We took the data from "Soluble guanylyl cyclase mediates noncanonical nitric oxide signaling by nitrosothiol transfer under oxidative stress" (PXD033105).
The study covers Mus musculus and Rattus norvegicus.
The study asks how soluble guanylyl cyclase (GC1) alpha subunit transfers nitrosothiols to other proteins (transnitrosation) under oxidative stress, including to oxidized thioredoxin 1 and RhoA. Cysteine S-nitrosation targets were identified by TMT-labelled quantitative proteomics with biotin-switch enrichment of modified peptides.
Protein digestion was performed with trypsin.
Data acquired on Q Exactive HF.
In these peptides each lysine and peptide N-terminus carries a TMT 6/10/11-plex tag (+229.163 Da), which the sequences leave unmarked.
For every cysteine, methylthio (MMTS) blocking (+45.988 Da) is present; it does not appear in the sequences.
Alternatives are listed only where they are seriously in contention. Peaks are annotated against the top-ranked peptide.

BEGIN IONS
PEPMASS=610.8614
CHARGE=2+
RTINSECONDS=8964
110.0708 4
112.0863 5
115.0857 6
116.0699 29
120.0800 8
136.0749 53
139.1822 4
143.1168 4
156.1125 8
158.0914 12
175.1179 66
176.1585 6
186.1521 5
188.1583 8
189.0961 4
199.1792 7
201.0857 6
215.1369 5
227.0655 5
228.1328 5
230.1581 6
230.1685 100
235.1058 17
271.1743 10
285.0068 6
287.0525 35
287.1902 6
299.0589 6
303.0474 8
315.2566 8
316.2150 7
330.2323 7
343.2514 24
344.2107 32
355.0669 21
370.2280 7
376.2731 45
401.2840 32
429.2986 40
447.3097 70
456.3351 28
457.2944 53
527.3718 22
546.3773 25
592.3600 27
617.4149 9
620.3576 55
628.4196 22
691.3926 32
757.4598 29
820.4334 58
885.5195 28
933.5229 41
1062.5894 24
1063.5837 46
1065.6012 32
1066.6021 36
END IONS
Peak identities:
230.1685  tag ion
175.1179  y1+
820.4334  b6+
620.3576  b4+
136.0749  imm Y
457.2944  b3+
933.5229  b7+
429.2986  a3+
401.2840  y3+
691.3926  b5+
344.2107  b2+
592.3600  a4+
158.0914  y1-NH3+
271.1743  y2-NH3+
316.2150  a2+
287.1902  b1+
112.0863  imm R-NH3
Interpretation: GGLYAELIR (prob. 0.99)
PTMs: only the fixed ones | Calculated mass: 1219.7128 Da | Error: -3.7 ppm | Intensity explained: 48% | Bonds covered: 8 of 8 | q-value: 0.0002 | Observed mass: 1219.708 Da